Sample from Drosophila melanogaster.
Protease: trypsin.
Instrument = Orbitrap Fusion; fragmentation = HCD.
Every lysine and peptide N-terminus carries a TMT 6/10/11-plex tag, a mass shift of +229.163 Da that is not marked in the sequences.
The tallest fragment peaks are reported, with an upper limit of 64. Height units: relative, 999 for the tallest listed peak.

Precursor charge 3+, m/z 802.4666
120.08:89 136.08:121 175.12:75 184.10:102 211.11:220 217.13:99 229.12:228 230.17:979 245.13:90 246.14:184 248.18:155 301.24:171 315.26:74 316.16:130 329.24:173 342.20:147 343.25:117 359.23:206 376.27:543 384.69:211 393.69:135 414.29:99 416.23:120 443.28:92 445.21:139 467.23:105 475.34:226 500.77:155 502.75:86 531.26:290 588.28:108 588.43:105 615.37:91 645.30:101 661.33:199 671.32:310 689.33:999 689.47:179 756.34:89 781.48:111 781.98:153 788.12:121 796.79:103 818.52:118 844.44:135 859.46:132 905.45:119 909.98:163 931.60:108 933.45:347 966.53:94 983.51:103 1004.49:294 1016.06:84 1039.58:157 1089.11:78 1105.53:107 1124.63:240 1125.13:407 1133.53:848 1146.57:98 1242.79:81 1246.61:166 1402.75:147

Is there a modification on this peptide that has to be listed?
No, none.

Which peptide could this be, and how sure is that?
VNTAGGDRYPTILETLVK
How sure: 0.99

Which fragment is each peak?
cleaved tag at 230.17, y(1) at 376.27, y(2) at 475.34, y(4) at 689.47, b(1) at 329.24, a(1) at 301.24, b(8)²⁺ at 500.77, y(11)²⁺ 13C at 781.98, b(7) at 844.44, Imm-Y at 136.08, y(5) at 818.52, y(11)²⁺ at 781.48, y(6) at 931.60, y(3) at 588.43, p-NH3³⁺ at 796.79, b(8)-NH3 at 983.51, b(9)-NH3 at 1146.57, b(2) at 443.28, b(4) at 615.37, y(9) at 1242.79